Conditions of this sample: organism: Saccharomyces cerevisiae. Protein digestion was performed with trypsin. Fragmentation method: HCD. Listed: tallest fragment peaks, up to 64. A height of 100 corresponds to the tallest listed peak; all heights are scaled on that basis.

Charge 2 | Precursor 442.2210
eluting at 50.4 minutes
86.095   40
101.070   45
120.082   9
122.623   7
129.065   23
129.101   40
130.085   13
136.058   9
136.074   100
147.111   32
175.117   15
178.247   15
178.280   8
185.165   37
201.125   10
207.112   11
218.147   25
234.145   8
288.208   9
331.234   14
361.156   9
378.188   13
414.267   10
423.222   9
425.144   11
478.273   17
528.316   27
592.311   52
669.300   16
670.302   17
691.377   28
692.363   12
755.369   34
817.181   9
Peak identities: 86.095 [immonium L/I]; 101.070 [a2+]; 129.065 [b2+]; 129.101 [y1-H2O+]; 130.085 [y1-NH3+]; 136.074 [immonium Y]; 147.111 [y1+]; 201.125 [y2-NH3+]; 218.147 [y2+]; 331.234 [y3+]; 378.188 [y6++]; 414.267 [y4-CH4SO+]; 425.144 [int YNM(ox)]; 478.273 [y4+]; 592.311 [y5+]; 691.377 [y6-CH4SO+]; 755.369 [y6+]
Match: GAYNM(ox)IAK
Reliability: firm
Modified residues: oxidation on M5 | Chemical formula: C38H62N10O12S | Error: +0.6 ppm | Matched intensity: 69% | Measured neutral mass: 882.427 Da | Order taken from the database: G1-A2